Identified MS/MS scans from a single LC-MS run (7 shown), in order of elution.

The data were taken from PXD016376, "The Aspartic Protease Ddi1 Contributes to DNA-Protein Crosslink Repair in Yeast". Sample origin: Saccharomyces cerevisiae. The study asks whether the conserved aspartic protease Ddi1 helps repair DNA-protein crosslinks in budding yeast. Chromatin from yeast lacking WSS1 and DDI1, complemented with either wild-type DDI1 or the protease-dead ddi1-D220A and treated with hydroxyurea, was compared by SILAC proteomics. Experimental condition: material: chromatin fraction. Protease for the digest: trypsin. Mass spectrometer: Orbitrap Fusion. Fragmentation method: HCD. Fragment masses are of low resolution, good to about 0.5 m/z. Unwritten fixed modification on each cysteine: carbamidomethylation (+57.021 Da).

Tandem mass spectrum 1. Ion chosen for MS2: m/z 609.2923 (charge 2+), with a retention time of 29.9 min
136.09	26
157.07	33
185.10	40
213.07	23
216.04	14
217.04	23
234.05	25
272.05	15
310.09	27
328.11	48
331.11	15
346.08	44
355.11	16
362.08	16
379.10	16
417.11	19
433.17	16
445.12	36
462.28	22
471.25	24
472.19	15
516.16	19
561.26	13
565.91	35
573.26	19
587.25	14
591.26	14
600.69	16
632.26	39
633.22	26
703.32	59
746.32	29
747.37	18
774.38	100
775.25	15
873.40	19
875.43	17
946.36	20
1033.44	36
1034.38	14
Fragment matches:
imm Y: 136.09
a2: 157.07
b2: 185.10
b3: 272.05
b5: 472.19
y10(2+): 565.91
y5: 633.22
y6: 746.32
y6 isotope: 747.37
y7: 875.43
y8: 946.36
y9: 1033.44
y9 isotope: 1034.38
Likeliest peptide: SPSAEIGEYEK[Label:13C(6)15N(2)]
Match confidence: 99%

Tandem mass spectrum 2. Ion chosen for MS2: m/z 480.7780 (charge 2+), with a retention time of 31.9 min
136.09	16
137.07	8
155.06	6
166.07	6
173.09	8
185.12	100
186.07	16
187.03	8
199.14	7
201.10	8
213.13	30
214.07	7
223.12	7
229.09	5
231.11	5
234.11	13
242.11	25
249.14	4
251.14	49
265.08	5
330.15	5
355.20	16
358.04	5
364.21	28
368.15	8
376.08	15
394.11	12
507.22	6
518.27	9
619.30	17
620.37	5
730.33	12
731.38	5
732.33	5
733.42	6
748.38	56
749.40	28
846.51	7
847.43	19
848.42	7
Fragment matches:
imm Y: 136.09
y1: 155.06
a2: 185.12
b2: 213.13
y2: 242.11
y3: 355.20
y4: 518.27
y5: 619.30
y5 isotope: 620.37
y6-H2O: 730.33
y6: 748.38
y6 isotope: 749.40
y7: 847.43
y7 isotope: 848.42
Likeliest peptide: LVETYISK[Label:13C(6)15N(2)]
Match confidence: 99%

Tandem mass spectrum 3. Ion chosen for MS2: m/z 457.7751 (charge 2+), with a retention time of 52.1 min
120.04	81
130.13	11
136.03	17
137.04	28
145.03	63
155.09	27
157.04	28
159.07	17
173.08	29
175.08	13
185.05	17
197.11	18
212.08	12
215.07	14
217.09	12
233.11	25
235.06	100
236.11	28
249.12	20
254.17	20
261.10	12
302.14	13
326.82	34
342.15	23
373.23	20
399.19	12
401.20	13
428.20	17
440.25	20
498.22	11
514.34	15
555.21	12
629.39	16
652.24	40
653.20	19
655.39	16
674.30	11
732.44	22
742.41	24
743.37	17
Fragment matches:
imm F: 120.04
y1-H2O: 137.04
a2: 145.03
y1 or b2-H2O: 155.09
b2: 173.08
y2: 254.17
y3 or b4: 401.20
y4 or b5: 514.34
y5: 629.39
y6 or b7-H2O: 742.41
Likeliest peptide: TALDLFVK[Label:13C(6)15N(2)]
Match confidence: 99%

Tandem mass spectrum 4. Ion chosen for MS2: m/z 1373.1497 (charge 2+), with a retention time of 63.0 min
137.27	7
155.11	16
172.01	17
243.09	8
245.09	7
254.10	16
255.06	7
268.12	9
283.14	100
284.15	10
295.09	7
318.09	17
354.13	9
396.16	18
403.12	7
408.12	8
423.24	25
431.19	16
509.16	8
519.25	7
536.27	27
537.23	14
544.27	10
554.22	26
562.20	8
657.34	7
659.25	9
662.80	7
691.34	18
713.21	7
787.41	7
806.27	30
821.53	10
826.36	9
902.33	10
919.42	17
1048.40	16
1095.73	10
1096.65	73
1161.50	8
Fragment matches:
y1: 155.11
b3-H2O: 254.10
y2: 318.09
b5-H2O: 408.12
b6-H2O: 536.27
y4-H2O: 544.27
b6: 554.22
y4: 562.20
b8-NH3 or y5: 691.34
y6: 806.27
b9: 821.53
y7-NH3: 902.33
y7: 919.42
y8: 1048.40
y18(2+): 1096.65
y9: 1161.50
Likeliest peptide: LSAPGQPGLYIDQDELEIDEDEYK[Label:13C(6)15N(2)]
Match confidence: 90%

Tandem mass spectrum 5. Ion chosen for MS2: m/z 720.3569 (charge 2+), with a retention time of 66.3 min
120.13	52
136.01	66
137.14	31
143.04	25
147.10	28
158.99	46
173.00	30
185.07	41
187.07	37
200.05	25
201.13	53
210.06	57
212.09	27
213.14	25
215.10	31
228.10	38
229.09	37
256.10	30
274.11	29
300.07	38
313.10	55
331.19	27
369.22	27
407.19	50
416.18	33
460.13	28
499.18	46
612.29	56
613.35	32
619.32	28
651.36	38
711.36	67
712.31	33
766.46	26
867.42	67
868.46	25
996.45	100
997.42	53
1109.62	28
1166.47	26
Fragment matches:
imm F: 120.13
y1: 147.10
b2: 173.00
b3-H2O: 256.10
b3: 274.11
b4-H2O: 313.10
b4: 331.19
y3: 407.19
a5: 416.18
y8(2+): 499.18
y5: 651.36
parent-H2O(2+): 711.36
y6: 766.46
y7: 867.42
y7 isotope: 868.46
y8: 996.45
y8 isotope: 997.42
y9: 1109.62
y10: 1166.47
Likeliest peptide: DGTGLETDMIFLK
Match confidence: 99%

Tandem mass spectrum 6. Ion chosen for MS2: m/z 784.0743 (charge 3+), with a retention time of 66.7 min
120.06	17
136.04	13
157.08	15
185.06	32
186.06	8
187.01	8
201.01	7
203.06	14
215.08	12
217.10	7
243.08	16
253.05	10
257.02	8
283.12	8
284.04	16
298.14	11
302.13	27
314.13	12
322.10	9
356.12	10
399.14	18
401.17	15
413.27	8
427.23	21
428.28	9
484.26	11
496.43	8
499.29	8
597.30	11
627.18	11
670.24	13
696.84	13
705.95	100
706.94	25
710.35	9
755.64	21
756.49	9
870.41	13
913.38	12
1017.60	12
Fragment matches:
imm Y: 136.04
a2: 157.08
b2: 185.06
y2: 284.04
b3: 298.14
b4: 427.23
b6: 597.30
b13(2+): 670.24
y12-H2O(2+): 696.84
y12(2+): 705.95
b7: 710.35
y13(2+): 755.64
y7: 913.38
Likeliest peptide: LAIELGIMVPGEDVESYIHEK[Label:13C(6)15N(2)]
Match confidence: 90%

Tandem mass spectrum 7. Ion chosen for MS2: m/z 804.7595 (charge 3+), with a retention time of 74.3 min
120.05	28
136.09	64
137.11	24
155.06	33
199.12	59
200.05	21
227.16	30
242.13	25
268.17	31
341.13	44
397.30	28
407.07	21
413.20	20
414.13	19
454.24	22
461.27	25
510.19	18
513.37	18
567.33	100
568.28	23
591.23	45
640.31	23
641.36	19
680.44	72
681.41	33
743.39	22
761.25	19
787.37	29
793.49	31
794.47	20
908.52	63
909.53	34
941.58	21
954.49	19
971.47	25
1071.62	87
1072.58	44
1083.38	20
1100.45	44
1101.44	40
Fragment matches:
imm Y: 136.09
y1: 155.06
a2: 199.12
b2: 227.16
y2: 268.17
b3: 341.13
y3: 397.30
b4: 454.24
y4: 510.19
y5: 567.33
y5 isotope: 568.28
b6: 640.31
y6: 680.44
y6 isotope: 681.41
y7: 793.49
y7 isotope: 794.47
y8: 908.52
y8 isotope: 909.53
b9-NH3: 954.49
b9: 971.47
y9: 1071.62
y9 isotope: 1072.58
b10: 1100.45
Likeliest peptide: IINLGESDEEIQYDILGLEIK[Label:13C(6)15N(2)]
Match confidence: 99%